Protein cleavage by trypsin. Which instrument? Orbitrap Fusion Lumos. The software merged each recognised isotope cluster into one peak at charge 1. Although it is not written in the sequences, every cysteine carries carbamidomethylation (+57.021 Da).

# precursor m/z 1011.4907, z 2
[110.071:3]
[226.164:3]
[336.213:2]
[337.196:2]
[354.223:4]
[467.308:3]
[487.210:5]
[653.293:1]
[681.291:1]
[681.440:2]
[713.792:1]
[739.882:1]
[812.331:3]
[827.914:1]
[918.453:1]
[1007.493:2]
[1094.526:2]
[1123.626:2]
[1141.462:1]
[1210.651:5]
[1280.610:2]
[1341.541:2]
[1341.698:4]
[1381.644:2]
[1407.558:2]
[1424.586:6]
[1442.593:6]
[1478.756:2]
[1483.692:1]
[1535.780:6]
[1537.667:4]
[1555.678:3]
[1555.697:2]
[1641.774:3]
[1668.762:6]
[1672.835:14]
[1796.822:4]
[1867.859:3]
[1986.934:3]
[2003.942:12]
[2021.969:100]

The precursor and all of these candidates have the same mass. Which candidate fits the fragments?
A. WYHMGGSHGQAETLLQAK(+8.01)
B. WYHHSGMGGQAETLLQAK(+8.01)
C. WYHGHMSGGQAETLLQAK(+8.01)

Choice C, WYHGHMSGGQAETLLQAK(+8.01).

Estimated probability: 99%
Labelled peaks:
mz,ion
2021.969,precursor
1672.835,y16
1668.762,b15
1535.780,y15
1442.593,b13
1424.586,b13-H2O
487.210,b3
1210.651,y12
354.223,y3
1537.667,b14-H2O
1796.822,b16
1341.698,y13
1555.678,b14
1867.859,b17
467.308,y4
226.164,y2
110.071,Imm-H
812.331,b6
336.213,y3-H2O
337.196,y3-NH3
1341.541,b12
1123.626,y11
1478.756,y14
681.440,y6
1141.462,b10
681.291,b5
918.453,y17²⁺
653.293,a5
739.882,y14²⁺
827.914,y16-H2O²⁺